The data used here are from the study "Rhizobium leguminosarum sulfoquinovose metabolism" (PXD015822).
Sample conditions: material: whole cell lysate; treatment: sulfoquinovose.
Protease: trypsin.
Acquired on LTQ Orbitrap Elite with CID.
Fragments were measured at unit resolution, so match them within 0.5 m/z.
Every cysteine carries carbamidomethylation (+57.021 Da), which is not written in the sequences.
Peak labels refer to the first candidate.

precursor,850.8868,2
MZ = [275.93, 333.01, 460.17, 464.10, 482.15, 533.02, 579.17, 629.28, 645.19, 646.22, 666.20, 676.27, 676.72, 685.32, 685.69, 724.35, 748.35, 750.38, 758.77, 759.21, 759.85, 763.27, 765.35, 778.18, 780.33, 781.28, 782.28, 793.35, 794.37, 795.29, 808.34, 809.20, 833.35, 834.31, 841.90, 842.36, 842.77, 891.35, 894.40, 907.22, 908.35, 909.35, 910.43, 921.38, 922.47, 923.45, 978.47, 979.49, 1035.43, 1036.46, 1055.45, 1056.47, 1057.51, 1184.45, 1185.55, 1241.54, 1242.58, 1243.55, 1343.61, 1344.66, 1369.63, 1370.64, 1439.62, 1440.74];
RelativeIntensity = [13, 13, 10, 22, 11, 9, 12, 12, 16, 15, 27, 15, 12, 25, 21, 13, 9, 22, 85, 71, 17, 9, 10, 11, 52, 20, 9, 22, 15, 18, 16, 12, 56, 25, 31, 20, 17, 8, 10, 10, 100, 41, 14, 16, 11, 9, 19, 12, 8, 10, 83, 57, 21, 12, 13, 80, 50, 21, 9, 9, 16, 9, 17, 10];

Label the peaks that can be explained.
b4	460.17
y4	464.10
y5	579.17
b6-NH3	629.28
y6	666.20
y13(2+)	685.32
y14(2+)	758.77
y7-NH3	763.27
a7	765.35
y7	780.33
y7+i	781.28
b7	793.35
b8-NH3 or y8-H2O	833.35
p-H2O(2+)	841.90
y9-NH3	891.35
y9	908.35
y9+i	909.35
b9	921.38
b9+i	922.47
b10	1035.43
y10	1055.45
y10+i	1056.47
y11	1184.45
y12	1241.54
y12+i	1242.58
y13	1369.63
y13+i	1370.64
b14	1439.62
b14+i	1440.74

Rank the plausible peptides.
IAFQGEFGANSDMASR (99%)

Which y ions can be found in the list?
y4, y5, y6, y7, y9, y10, y11, y12, y13 and y14.

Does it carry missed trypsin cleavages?
None present.